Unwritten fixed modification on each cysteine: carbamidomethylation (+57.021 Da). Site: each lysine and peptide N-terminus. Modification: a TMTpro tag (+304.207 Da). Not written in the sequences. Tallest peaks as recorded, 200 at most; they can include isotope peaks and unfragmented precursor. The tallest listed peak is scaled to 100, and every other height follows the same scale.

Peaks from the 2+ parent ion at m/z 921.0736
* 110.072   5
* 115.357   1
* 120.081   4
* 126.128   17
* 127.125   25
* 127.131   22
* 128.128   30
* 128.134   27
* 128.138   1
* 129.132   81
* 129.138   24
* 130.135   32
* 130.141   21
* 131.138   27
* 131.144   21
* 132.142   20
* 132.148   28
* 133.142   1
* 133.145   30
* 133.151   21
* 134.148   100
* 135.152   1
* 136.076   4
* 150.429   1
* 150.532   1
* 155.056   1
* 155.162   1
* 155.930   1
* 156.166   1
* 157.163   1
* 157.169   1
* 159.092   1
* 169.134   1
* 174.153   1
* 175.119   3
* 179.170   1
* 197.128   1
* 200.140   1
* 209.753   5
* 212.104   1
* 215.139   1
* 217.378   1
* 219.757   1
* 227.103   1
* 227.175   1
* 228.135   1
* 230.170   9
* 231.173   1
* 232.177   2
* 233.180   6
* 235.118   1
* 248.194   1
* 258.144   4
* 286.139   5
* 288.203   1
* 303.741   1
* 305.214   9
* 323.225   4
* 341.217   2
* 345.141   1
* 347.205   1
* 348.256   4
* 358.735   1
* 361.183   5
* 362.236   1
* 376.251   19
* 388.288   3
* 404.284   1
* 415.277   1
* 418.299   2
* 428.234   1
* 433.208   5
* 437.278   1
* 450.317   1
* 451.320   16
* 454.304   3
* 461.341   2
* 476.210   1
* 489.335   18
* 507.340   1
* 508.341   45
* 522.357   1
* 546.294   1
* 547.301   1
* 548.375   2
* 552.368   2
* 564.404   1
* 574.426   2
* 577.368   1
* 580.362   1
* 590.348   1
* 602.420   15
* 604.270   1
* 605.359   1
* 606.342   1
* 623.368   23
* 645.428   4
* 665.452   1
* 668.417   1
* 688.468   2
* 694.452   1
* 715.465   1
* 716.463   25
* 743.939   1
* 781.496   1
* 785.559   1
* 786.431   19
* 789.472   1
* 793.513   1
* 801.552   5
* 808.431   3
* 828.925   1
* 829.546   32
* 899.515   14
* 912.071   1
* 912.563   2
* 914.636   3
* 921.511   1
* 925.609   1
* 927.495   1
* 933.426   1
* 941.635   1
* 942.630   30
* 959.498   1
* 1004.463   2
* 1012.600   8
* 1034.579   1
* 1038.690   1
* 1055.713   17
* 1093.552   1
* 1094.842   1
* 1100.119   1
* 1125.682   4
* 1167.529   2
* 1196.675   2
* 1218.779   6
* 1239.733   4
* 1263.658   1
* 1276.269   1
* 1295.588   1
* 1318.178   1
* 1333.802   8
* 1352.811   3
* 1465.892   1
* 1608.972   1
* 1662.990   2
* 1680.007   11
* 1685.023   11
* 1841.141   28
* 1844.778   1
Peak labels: 451.320 y1 | 508.341 y2 | 623.368 y3 | 786.431 y4 | 899.515 y5 | 1012.600 y6 | 1125.682 y7 | 1239.733 y8 | 1352.811 y9 | 1465.892 y10 | 376.251 b1 | 489.335 b2 | 602.420 b3 | 716.463 b4 | 829.546 b5 | 942.630 b6 | 1055.713 b7 | 1218.779 b8 | 1333.802 b9 | 605.359 y3-H2O | 606.342 y3-NH3 | 925.609 b6-NH3 | 1038.690 b7-NH3 | 348.256 a1 | 461.341 a2 | 574.426 a3 | 688.468 a4 | 801.552 a5 | 914.636 a6 | 912.071 precursor-H2O²⁺ | 912.563 precursor-NH3²⁺ | 1841.141 precursor | 200.140 LN-CO internal | 227.175 LL internal | 228.135 LN internal | 341.217 LLN internal | 454.304 LLNL internal | 136.076 imm. Y | 305.214 cleaved tag | 126.128 tag reporter | 127.125 tag reporter | 127.131 tag reporter | 128.128 tag reporter | 128.134 tag reporter | 128.138 tag reporter | 129.132 tag reporter | 129.138 tag reporter | 130.135 tag reporter | 130.141 tag reporter | 131.138 tag reporter | 131.144 tag reporter | 132.142 tag reporter | 132.148 tag reporter | 133.142 tag reporter | 133.145 tag reporter | 133.151 tag reporter | 134.148 tag reporter | 135.152 tag reporter
Matches: {"ALLNLIIYN(+0.98)GK": "near certain"}
Mods: deamidation on N9; Theoretical neutral mass: 1840.1319 Da; Mass error: +0.4 ppm; Share of listed intensity explained: 86%; Cleavages seen: 10 of 10; Precursor neutral mass: 1840.133 Da

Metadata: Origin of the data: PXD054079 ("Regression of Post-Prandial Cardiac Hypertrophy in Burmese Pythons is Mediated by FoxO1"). The biological source of the sample is Python bivittatus. Recorded for this sample: material: heart ventricle tissue; mixed: pooled feeding timepoints (TMT multiplex). Proteolysis was carried out with trypsin. Measured on Q Exactive HF-X. Charge deconvolution was applied to those fragments whose charge was readable.